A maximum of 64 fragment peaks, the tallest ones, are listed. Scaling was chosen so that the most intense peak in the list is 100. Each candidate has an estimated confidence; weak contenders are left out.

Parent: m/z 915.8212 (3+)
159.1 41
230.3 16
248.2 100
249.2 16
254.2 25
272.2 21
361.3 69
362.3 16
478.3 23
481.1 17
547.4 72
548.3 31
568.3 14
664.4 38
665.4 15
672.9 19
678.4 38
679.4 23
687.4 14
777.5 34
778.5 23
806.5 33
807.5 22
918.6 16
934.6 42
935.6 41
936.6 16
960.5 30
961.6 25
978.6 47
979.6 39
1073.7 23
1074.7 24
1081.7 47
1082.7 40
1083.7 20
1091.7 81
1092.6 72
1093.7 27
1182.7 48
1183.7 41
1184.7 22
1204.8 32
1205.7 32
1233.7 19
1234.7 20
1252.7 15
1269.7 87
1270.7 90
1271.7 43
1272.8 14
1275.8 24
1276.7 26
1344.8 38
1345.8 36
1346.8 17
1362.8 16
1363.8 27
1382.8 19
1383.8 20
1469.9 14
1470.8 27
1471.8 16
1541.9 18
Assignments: 248.2 y2 +TK, 361.3 y3 +I, 547.4 y4 +W, 678.4 y5 +M, 806.5 y6 +Q, 934.6 y7 +Q, 1081.7 y8 +F, 1182.7 y9 +T, 1269.7 y10 +S, 1382.8 y11 +L, 1469.9 y12 +S, 478.3 b4, 664.4 b5 +W, 777.5 b6 +I, 978.6 b9 +GGS, 1091.7 b10 +I, 1204.8 b11 +L, 1275.8 b12 +A, 1362.8 b13 +S, 230.3 y2-H2O, 1252.7 y10-NH3, 918.6 y16-H2O 2+, 960.5 b9-H2O, 1073.7 b10-H2O, 1074.7 b10-NH3, 1344.8 b13-H2O, 672.9 b13-H2O 2+, 159.1 immonium W, 362.3 y3 13C, 548.3 y4 13C, 665.4 b5 13C, 807.5 y6 13C, 1082.7 y8 13C, 1345.8 b13-H2O 13C, 1383.8 y11 13C
Interpretation: KYSVWIGGSILASLSTFQQMWITK with an M+1 precursor, 0.55 / KYSVWIGGSILASLSTFQQ[Deamidated]MWITK, 0.20 / KYSVWIGGSILASLSTFQ[Deamidated]QMWITK, 0.10
Source protein: Actin, alpha skeletal muscle (ACTA1, P68133) | Observed mass: 2744.442 Da (M+1 peak)

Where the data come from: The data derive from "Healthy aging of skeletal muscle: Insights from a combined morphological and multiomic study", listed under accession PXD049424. The sample under study is from Homo sapiens. The sample: material: skeletal muscle biopsy; clinical group: healthy (no neuromuscular disorder); extract: whole tissue protein lysate, tryptic digest. The sample was digested using trypsin. MS/MS on Orbitrap Fusion Lumos, fragmentation by HCD. Fragment masses are of low resolution, good to about 0.5 m/z.